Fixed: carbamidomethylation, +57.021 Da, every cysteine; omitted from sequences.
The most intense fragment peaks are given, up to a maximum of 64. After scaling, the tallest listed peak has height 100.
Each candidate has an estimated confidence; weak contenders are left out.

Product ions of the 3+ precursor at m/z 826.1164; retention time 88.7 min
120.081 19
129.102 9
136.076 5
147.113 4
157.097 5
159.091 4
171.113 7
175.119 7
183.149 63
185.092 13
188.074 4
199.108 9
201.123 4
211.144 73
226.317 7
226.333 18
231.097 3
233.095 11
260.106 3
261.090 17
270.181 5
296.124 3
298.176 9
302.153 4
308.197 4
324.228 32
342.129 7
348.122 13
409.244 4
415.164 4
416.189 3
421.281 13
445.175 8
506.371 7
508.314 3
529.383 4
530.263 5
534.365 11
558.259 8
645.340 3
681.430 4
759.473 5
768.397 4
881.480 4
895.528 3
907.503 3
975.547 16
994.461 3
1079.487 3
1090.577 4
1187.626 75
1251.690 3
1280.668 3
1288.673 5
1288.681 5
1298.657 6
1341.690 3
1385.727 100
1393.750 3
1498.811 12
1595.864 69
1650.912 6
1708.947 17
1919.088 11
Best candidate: MESPIPILPLPTPDSETEKLIR - 99%
Formula: C111H186N26O35S | Calculated monoisotopic mass: 2475.3295 Da | Error: -0.8 ppm | Matched intensity: 80% | Bond coverage: 15 of 21 | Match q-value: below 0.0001 | Order not shown by the fragments: M1-E2, P6-I7, S15-E16, T17-E18, K19-I21
Identified fragments: 175.119: y1 +R; 529.383: y4 +KLI; 759.473: y6 +TE; 975.547: y8 +SE; 1090.577: y9 +D; 1187.626: y10 +P; 1288.673: y11 +T; 1385.727: y12 +P; 1498.811: y13 +L; 1595.864: y14 +P; 1708.947: y15 +L; 1919.088: y17 +PI; 261.090: b2 +ME; 348.122: b3 +S; 445.175: b4 +P; 558.259: b5 +I; 768.397: b7 +PI; 881.480: b8 +L; 233.095: a2; 530.263: a5; 157.097: SP-CO internal; 171.113: PT-CO internal; 183.149: PI-CO internal; 185.092: SP internal; 199.108: PT internal; 211.144: PI internal; 231.097: ET internal; 298.176: SPI internal; 308.197: PIP internal; 324.228: IPI internal; 409.244: PLPT internal; 421.281: PIPI internal; 534.365: PIPIL internal
Looks chimeric with: MGLVDQLVDPLGPGIK (2+), giving 147.113: y1; 302.153: b3; 681.430: y7; 895.528: y9; 1251.690: y12

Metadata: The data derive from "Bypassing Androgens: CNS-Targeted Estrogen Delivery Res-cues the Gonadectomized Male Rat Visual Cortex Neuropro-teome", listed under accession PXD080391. Species sampled: Rattus norvegicus. Protease for the digest: trypsin. Instrument | Orbitrap Exploris 480.